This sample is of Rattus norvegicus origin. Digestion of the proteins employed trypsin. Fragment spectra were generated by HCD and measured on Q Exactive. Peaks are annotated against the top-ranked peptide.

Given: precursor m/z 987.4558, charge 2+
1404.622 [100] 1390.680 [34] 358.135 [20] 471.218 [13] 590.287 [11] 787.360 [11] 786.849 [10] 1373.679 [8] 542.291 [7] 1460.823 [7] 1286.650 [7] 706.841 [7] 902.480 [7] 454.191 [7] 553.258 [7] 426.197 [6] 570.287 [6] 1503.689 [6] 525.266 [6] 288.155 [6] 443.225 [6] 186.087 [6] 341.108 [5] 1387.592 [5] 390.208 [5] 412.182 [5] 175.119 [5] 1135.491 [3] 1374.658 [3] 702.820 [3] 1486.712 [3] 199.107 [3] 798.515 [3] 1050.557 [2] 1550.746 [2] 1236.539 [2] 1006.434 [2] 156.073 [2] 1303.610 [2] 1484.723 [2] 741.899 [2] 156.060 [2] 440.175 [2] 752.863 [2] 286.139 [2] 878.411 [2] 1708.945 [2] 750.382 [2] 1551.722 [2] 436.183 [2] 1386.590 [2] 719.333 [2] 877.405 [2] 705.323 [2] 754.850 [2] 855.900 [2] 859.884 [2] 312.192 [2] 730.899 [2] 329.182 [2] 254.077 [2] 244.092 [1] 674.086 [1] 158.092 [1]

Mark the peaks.
y(1) +R at 175.119; y(4) +SGA at 390.208; y(6) +AE at 590.287; y(7) +D at 705.323; y(9) +TA at 877.405; y(10) +E at 1006.434; y(11) +E at 1135.491; y(12) +T at 1236.539; y(14) +PA at 1404.622; y(14) 2+ at 702.820; y(15) +V at 1503.689; b(2) +NA at 186.087; b(4) +GD at 358.135; b(5) +L at 471.218; b(6) +V at 570.287; y(14)-NH3 at 1387.592; b(4)-NH3 at 341.108; b(5)-NH3 at 454.191; b(6)-NH3 at 553.258; a(2) at 158.092; a(5) at 443.225; a(6) at 542.291; internal AGD at 244.092; internal GDL at 286.139; y(9) M+1 at 878.411

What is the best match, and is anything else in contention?
NAGDLVPATEETADAESGAR (confidence 99%)

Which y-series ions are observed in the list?
y1, y4, y6, y7, y9, y10, y11, y12, y14 and y15.

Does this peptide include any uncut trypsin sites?
Missed sites: 0.

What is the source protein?
CDKN2A-interacting protein (Cdkn2aip, Q5U2X0), residues 42 to 61.